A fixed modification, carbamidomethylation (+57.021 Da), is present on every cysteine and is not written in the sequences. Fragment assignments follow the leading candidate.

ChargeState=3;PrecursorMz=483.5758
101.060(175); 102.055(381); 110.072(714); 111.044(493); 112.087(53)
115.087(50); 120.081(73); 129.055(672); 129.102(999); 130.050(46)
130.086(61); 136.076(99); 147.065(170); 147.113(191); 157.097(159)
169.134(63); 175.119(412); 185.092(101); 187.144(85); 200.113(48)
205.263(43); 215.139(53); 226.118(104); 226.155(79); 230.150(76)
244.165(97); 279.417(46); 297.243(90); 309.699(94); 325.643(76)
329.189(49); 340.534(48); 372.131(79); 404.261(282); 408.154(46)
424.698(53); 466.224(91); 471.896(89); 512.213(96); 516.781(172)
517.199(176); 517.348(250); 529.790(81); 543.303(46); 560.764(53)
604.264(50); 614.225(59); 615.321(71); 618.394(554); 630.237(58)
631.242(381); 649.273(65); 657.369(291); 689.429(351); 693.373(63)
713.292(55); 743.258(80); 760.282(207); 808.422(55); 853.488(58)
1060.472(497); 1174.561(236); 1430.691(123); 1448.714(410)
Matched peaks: y1 +R at 175.119 | y3 +TK at 404.261 | y4 +L at 517.348 | y5 +T at 618.394 | y5(2+) at 309.699 | y6 +A at 689.429 | b1 +[Carbamyl]-R at 200.113 | b4 +SDD at 517.199 | b5 +N at 631.242 | b6 +E at 760.282 | b6-17 at 743.258 | b6-17(2+) at 372.131 | prec at 1448.714 | imm. E at 102.055 | imm. R-17 at 112.087
Possible identities: {"[Carbamyl]-RSDDNEATLTKR": "85%"}
Matched intensity: 34%
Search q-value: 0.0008
Protein match: Adenylate kinase (NEMVEDRAFT_v1g140375, A7T0G9)
Protein positions: 173-184
Organism: Nematostella vectensis
Observed mass: 1447.706 Da
Order not shown by the fragments: S2-D4, T10-K11

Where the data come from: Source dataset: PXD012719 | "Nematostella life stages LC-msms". The sample is from Nematostella vectensis. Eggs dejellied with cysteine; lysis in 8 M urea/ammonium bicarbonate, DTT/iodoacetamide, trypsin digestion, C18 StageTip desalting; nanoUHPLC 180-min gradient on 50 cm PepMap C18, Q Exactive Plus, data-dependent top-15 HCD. Protease for the digest: trypsin. The software merged each recognised isotope cluster into one peak at charge 1.